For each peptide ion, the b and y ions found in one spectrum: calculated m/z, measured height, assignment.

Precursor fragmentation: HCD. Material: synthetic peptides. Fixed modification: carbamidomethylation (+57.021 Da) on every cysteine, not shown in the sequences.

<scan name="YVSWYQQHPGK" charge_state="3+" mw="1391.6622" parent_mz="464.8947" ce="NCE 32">
<mz>147.113 204.134 263.139 301.187 347.685 350.171 429.217 438.246 522.257 565.773 566.305 615.307 694.363 857.426 1043.506 1130.538</mz>
<intensity>12.00 17.00 32.01 100.00 2.00 3.00 23.00 23.00 13.00 28.00 23.00 4.00 27.00 85.01 4.00 2.00</intensity>
<label>"y(1)" "y(2)" "b(2)" "y(3)" "y(6)²⁺" "b(3)" "y(7)²⁺" "y(4)" "y(8)²⁺" "y(9)²⁺" "y(5)" "y(10)²⁺" "y(6)" "y(7)" "y(8)" "y(9)"</label>
</scan>

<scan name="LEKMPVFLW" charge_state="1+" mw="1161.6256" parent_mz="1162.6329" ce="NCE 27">
<mz>205.097 371.229 465.250 502.269 599.322 661.371 698.391 792.411 845.459 920.506 958.543</mz>
<intensity>4.00 8.00 5.00 33.01 7.00 100.00 28.00 21.00 38.99 17.00 70.02</intensity>
<label>"y(1)" "b(3)" "y(3)" "b(4)" "b(5)" "y(5)" "b(6)" "y(6)" "b(7)" "y(7)" "b(8)"</label>
</scan>

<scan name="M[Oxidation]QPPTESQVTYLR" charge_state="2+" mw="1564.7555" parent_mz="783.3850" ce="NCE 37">
<mz>175.119 276.101 288.203 373.154 451.266 552.314 597.312 645.838 651.382 779.441 866.473 995.516 1096.563 1193.616 1290.669 1418.727</mz>
<intensity>16.00 20.00 4.00 6.00 8.00 16.00 27.00 95.02 13.00 11.00 43.99 30.00 37.99 77.00 100.00 1.00</intensity>
<label>"y(1)" "b(2)" "y(2)" "b(3)" "y(3)" "y(4)" "y(10)²⁺" "y(11)²⁺" "y(5)" "y(6)" "y(7)" "y(8)" "y(9)" "y(10)" "y(11)" "y(12)"</label>
</scan>

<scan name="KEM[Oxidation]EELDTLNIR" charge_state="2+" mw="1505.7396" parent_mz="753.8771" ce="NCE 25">
<mz>175.119 258.145 288.203 402.246 405.180 515.330 534.223 616.378 625.308 663.265 666.821 689.830 731.405 776.349 844.489 891.376 973.531 992.424 1102.574 1105.508 1219.551 1249.609 1332.635 1378.652</mz>
<intensity>23.00 10.00 10.00 17.00 11.00 10.00 16.00 100.00 13.00 20.00 2.00 21.00 54.98 16.00 50.00 54.98 34.01 3.00 29.00 8.00 6.00 30.00 9.00 32.01</intensity>
<label>"y(1)" "b(2)" "y(2)" "y(3)" "b(3)" "y(4)" "b(4)" "y(5)" "y(10)²⁺" "b(5)" "b(11)²⁺" "y(11)²⁺" "y(6)" "b(6)" "y(7)" "b(7)" "y(8)" "b(8)" "y(9)" "b(9)" "b(10)" "y(10)" "b(11)" "y(11)"</label>
</scan>

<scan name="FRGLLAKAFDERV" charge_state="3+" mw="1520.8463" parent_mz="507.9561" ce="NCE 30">
<mz>118.086 274.187 294.187 329.705 333.166 368.685 393.753 403.230 429.271 432.732 468.251 474.282 502.806 518.257 524.793 560.319 587.366 609.846 658.404 665.325 736.362 786.498 857.536 864.457 935.495</mz>
<intensity>2.00 8.00 2.00 1.00 6.00 3.00 6.00 75.00 58.01 23.00 5.00 15.00 8.00 39.99 2.00 29.00 38.99 3.00 100.00 68.02 93.99 20.00 2.00 8.00 2.00</intensity>
<label>"y(1)" "y(2)" "b(5)²⁺" "b(6)²⁺" "y(5)²⁺" "y(6)²⁺" "b(7)²⁺" "y(3)" "b(8)²⁺" "y(7)²⁺" "y(8)²⁺" "b(4)" "b(9)²⁺" "y(4)" "y(9)²⁺" "b(10)²⁺" "b(5)" "y(11)²⁺" "b(6)" "y(5)" "y(6)" "b(7)" "b(8)" "y(7)" "y(8)"</label>
</scan>

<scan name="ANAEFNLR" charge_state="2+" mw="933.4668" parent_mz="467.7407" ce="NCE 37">
<mz>175.119 186.087 257.124 288.203 375.201 402.246 549.314 678.357 749.394 760.362 863.437</mz>
<intensity>31.01 50.00 9.00 11.00 2.00 21.00 100.00 38.99 62.01 3.00 5.00</intensity>
<label>"y(1)" "b(2)" "b(3)" "y(2)" "y(6)²⁺" "y(3)" "y(4)" "y(5)" "y(6)" "b(7)" "y(7)"</label>
</scan>

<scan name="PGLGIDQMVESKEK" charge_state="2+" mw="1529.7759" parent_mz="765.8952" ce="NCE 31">
<mz>147.113 155.081 268.166 276.155 325.187 404.250 438.271 491.282 553.298 620.325 632.316 681.357 688.858 692.842 717.369 719.393 812.397 850.434 911.466 978.492 1040.508 1093.519 1127.540 1206.604 1255.635 1263.625 1376.709 1433.730</mz>
<intensity>23.54 100.00 52.93 35.30 76.46 17.65 41.19 64.70 64.70 47.07 23.54 11.77 29.42 29.42 35.30 29.42 17.65 29.42 17.65 47.07 23.54 100.00 11.77 17.65 11.77 64.70 11.77 17.65</intensity>
<label>"y(1)" "b(2)" "b(3)" "y(2)" "b(4)" "y(3)" "b(5)" "y(4)" "b(6)" "y(5)" "y(11)²⁺" "b(7)" "y(12)²⁺" "b(13)²⁺" "y(13)²⁺" "y(6)" "b(8)" "y(7)" "b(9)" "y(8)" "b(10)" "y(9)" "b(11)" "y(10)" "b(12)" "y(11)" "y(12)" "y(13)"</label>
</scan>

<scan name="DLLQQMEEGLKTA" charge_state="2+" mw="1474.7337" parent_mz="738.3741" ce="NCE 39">
<mz>191.103 229.118 319.198 342.202 432.282 470.261 489.303 598.320 618.346 747.388 878.429 1006.487 1134.546 1247.630</mz>
<intensity>20.00 100.00 40.99 25.00 3.00 5.00 11.00 4.00 7.00 7.00 8.00 5.00 4.00 2.00</intensity>
<label>"y(2)" "b(2)" "y(3)" "b(3)" "y(4)" "b(4)" "y(5)" "b(5)" "y(6)" "y(7)" "y(8)" "y(9)" "y(10)" "y(11)"</label>
</scan>

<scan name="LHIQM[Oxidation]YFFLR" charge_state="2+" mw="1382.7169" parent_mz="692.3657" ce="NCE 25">
<mz>175.119 251.150 288.203 364.234 435.271 492.293 567.294 582.340 635.824 639.328 745.403 802.392 892.439 949.460 1020.497 1096.528 1133.581 1209.613</mz>
<intensity>7.00 100.00 2.00 45.00 8.00 7.00 4.00 6.00 72.02 5.00 9.00 4.00 16.00 6.00 52.00 4.00 87.01 5.00</intensity>
<label>"y(1)" "b(2)" "y(2)" "b(3)" "y(3)" "b(4)" "y(8)²⁺" "y(4)" "y(9)²⁺" "b(5)" "y(5)" "b(6)" "y(6)" "b(7)" "y(7)" "b(8)" "y(8)" "b(9)"</label>
</scan>

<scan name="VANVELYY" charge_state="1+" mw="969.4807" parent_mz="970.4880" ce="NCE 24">
<mz>285.156 345.145 384.224 458.229 513.267 587.271 626.351 686.340 789.414 800.383</mz>
<intensity>18.99 6.00 21.00 3.00 56.98 12.00 100.00 4.00 85.01 2.00</intensity>
<label>"b(3)" "y(2)" "b(4)" "y(3)" "b(5)" "y(4)" "b(6)" "y(5)" "b(7)" "y(6)"</label>
</scan>

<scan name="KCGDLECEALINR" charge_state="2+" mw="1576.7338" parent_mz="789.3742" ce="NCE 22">
<mz>175.119 289.133 289.162 402.246 461.181 515.330 574.265 586.367 703.308 725.327 875.440 1004.483 1117.567 1176.502 1289.586 1449.646</mz>
<intensity>5.00 8.00 8.00 8.00 23.00 6.00 7.00 13.00 17.00 100.00 25.00 16.00 31.01 6.00 40.99 49.00</intensity>
<label>"y(1)" "b(2)" "y(2)" "y(3)" "b(4)" "y(4)" "b(5)" "y(5)" "b(6)" "y(12)²⁺" "y(7)" "y(8)" "y(9)" "b(10)" "b(11)" "y(12)"</label>
</scan>

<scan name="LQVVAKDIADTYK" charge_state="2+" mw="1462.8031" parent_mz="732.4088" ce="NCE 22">
<mz>147.113 242.150 310.176 341.218 411.224 440.287 511.324 512.769 526.251 562.303 577.824 597.288 611.838 639.419 675.867 710.372 754.446 825.399 867.530 938.567 953.494 1024.531 1053.594 1123.599 1154.642 1222.668 1317.705</mz>
<intensity>16.00 100.00 13.00 68.02 54.00 23.00 17.00 2.00 11.00 14.00 9.00 9.00 85.01 2.00 27.00 29.00 15.00 33.01 7.00 3.00 34.01 60.01 34.01 60.99 8.00 48.00 10.00</intensity>
<label>"y(1)" "b(2)" "y(2)" "b(3)" "y(3)" "b(4)" "b(5)" "y(9)²⁺" "y(4)" "y(10)²⁺" "b(11)²⁺" "y(5)" "y(11)²⁺" "b(6)" "y(12)²⁺" "y(6)" "b(7)" "y(7)" "b(8)" "b(9)" "y(8)" "y(9)" "b(10)" "y(10)" "b(11)" "y(11)" "b(12)"</label>
</scan>

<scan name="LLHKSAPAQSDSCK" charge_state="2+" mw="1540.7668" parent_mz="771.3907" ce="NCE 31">
<mz>147.113 307.143 364.234 394.175 492.329 579.361 589.777 596.234 650.398 658.307 698.338 714.849 892.383 963.420 1050.452 1148.606 1178.547 1315.606</mz>
<intensity>5.00 6.00 60.99 27.00 25.00 14.00 18.01 13.00 17.00 100.00 6.00 14.00 85.99 26.00 89.99 5.00 38.99 5.00</intensity>
<label>"y(1)" "y(2)" "b(3)" "y(3)" "b(4)" "b(5)" "y(11)²⁺" "y(5)" "b(6)" "y(12)²⁺" "b(13)²⁺" "y(13)²⁺" "y(8)" "y(9)" "y(10)" "b(11)" "y(11)" "y(12)"</label>
</scan>

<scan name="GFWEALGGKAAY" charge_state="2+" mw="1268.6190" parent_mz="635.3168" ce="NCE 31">
<mz>182.081 205.097 253.118 324.155 391.176 452.250 509.272 520.219 533.272 566.293 591.256 679.377 704.340 750.414 761.362 818.383 879.457 946.478 1017.515 1065.536 1088.552</mz>
<intensity>72.02 14.00 17.00 3.00 33.01 12.00 24.00 22.00 7.00 100.00 31.01 54.00 18.01 68.02 6.00 3.00 36.01 5.00 23.00 8.00 18.99</intensity>
<label>"y(1)" "b(2)" "y(2)" "y(3)" "b(3)" "y(4)" "y(5)" "b(4)" "y(10)²⁺" "y(6)" "b(5)" "y(7)" "b(6)" "y(8)" "b(7)" "b(8)" "y(9)" "b(9)" "b(10)" "y(10)" "b(11)"</label>
</scan>